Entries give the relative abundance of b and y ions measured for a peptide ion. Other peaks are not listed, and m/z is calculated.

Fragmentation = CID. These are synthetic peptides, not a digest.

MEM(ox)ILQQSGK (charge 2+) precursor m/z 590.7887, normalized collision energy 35
204.134 110 [y2], 261.090 270 [b2], 291.166 350 [y3], 387.229 20 [y7^2], 408.126 490 [b3], 419.225 450 [y4], 460.747 460 [y8^2], 521.210 569 [b4], 525.268 210 [y9^2], 547.283 989 [y5]
634.294 589 [b5], 660.367 999 [y6], 762.352 310 [b6], 773.452 749 [y7], 890.411 290 [b7], 920.487 839 [y8], 977.443 230 [b8], 1034.464 80 [b9], 1049.530 100 [y9]

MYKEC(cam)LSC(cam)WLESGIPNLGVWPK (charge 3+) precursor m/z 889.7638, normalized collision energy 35
430.245 40 [y3], 455.761 120 [y8^2], 456.701 10 [b7^2], 512.303 20 [y9^2], 529.313 20 [y4], 552.249 20 [b4], 586.335 50 [y5], 629.756 10 [b9^2], 648.851 10 [y12^2], 686.298 40 [b10^2]
699.419 40 [y6], 705.393 10 [y13^2], 712.279 30 [b5], 750.820 60 [b11^2], 794.336 80 [b12^2], 798.433 40 [y14^2], 813.462 50 [y7], 822.846 70 [b13^2], 825.363 110 [b6], 878.448 30 [y15^2]
879.388 270 [b14^2], 910.515 999 [y8], 912.395 90 [b7], 921.964 20 [y16^2], 984.936 10 [b16^2], 1023.599 60 [y9], 1041.478 40 [b17^2], 1058.521 20 [y18^2], 1069.989 20 [b18^2], 1072.426 30 [b8]
1080.620 90 [y10], 1119.523 100 [b19^2], 1167.652 70 [y11], 1187.090 10 [y20^2], 1212.563 120 [b20^2], 1258.505 20 [b9], 1261.089 10 [b21^2], 1296.695 50 [y12], 1371.589 30 [b10], 1757.770 50 [b14]

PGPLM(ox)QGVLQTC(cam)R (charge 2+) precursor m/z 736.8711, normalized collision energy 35
252.134 33 [b3], 335.150 100 [y2], 365.218 100 [b4], 436.197 300 [y3], 512.254 100 [b5], 554.766 67 [y9^2], 564.256 333 [y4], 611.308 67 [y10^2], 640.312 133 [b6], 659.834 999 [y11^2]
677.340 599 [y5], 688.345 266 [y12^2], 697.334 67 [b7], 776.408 166 [y6], 796.402 200 [b8], 833.430 699 [y7], 909.486 200 [b9], 961.488 566 [y8], 1037.545 133 [b10], 1108.524 300 [y9]
1221.608 67 [y10], 1298.623 33 [b12], 1318.661 33 [y11]

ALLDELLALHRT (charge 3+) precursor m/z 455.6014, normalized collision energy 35
185.128 60 [b2], 476.782 10 [y8^2], 534.296 80 [y9^2], 590.838 999 [y10^2], 647.380 20 [y11^2]

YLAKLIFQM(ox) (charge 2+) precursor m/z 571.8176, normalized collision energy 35
166.053 30 [y1], 277.155 330 [b2], 294.112 120 [y2], 348.192 70 [b3], 441.180 899 [y3], 476.287 100 [b4], 489.295 20 [b8^2], 490.286 20 [y8^2], 554.264 150 [y4], 589.371 120 [b5]
667.348 150 [y5], 702.455 999 [b6], 795.443 110 [y6], 849.523 400 [b7], 866.480 749 [y7], 977.582 310 [b8], 979.565 20 [y8]

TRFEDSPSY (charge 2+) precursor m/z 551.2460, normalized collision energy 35
182.081 210 [y1], 258.156 90 [b2], 269.113 40 [y2], 366.166 839 [y3], 405.224 20 [b3], 417.193 170 [b7^2], 453.198 260 [y4], 460.709 310 [b8^2], 534.267 100 [b4], 568.225 30 [y5]
649.294 270 [b5], 736.326 999 [b6], 833.379 20 [b7], 844.336 190 [y7], 920.411 689 [b8]

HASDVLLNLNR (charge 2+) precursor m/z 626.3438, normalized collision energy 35
209.103 310 [b2], 289.162 20 [y2], 296.135 30 [b3], 402.246 40 [y3], 411.162 140 [b4], 482.267 40 [b9^2], 510.231 150 [b5], 516.289 180 [y4], 629.373 30 [y5], 736.399 120 [b7]
742.457 330 [y6], 841.525 270 [y7], 850.442 40 [b8], 956.552 220 [y8], 963.526 40 [b9], 1043.584 999 [y9], 1077.569 20 [b10], 1114.621 290 [y10]

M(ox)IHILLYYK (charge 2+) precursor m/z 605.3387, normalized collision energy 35
261.127 85 [b2], 293.665 24 [y4^2], 310.176 256 [y2], 369.223 24 [b6^2], 398.186 268 [b3], 450.754 24 [b7^2], 473.239 390 [y3], 475.279 987 [y7^2], 511.270 231 [b4], 531.821 97 [y8^2]
532.286 110 [b8^2], 586.324 341 [y4], 624.354 207 [b5], 699.408 609 [y5], 737.438 305 [b6], 812.492 560 [y6], 900.501 573 [b7], 949.551 999 [y7], 1062.635 85 [y8], 1063.564 475 [b8]

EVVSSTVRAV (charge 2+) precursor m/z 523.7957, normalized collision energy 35
189.123 150 [y2], 229.118 280 [b2], 328.187 180 [b3], 345.224 549 [y3], 360.206 30 [y7^2], 409.740 380 [y8^2], 415.219 90 [b4], 429.738 50 [b8^2], 444.293 500 [y4], 459.274 20 [y9^2]
465.256 490 [b9^2], 502.251 50 [b5], 545.341 420 [y5], 603.298 50 [b6], 632.373 440 [y6], 702.367 70 [b7], 719.405 999 [y7], 818.473 599 [y8], 858.468 180 [b8], 929.505 80 [b9]

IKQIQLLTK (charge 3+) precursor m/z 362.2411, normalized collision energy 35
147.113 70 [y1], 181.126 10 [y3^2], 237.668 40 [y4^2], 242.186 50 [b2], 248.160 110 [y2], 301.697 60 [y5^2], 306.197 210 [b5^2], 370.245 30 [b3], 419.281 30 [b7^2], 422.269 60 [y7^2]
469.805 40 [b8^2], 474.329 539 [y4], 483.329 60 [b4], 486.316 999 [y8^2], 602.387 40 [y5], 611.388 70 [b5], 724.472 20 [b6], 843.530 10 [y7]